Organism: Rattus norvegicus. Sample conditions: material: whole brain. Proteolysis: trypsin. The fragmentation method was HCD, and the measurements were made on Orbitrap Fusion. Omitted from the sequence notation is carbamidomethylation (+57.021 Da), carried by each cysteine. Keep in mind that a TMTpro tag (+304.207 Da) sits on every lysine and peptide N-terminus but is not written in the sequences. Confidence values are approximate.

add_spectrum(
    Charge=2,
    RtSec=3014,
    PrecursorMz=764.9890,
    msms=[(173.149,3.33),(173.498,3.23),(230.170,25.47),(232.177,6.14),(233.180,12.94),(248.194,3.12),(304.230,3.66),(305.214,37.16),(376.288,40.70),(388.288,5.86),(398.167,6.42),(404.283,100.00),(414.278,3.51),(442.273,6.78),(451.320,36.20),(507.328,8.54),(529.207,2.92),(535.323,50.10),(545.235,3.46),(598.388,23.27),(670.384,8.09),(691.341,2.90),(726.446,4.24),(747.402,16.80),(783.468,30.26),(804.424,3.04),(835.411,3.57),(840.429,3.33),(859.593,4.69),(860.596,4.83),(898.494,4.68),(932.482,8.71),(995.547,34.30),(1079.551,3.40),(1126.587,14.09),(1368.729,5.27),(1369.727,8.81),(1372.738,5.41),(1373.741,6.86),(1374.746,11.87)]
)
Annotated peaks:
305.214,intact tag
451.320,y1
670.384,b3
442.273,b1
860.596,y5 iso1
859.593,y5
414.278,a1
Plausible peptides: {"HIDPVVLK": "probable"}
PTMs: only the fixed ones | Elemental formula: C59[13C]14H123N13[15N]4O17 | Precursor error: +0.0 ppm | Intensity explained: 18% | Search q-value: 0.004 | Protein: COMM domain-containing protein 3 (Commd3, Q6P9U3) | Stretches of unproven order: I2-D3, P4-L7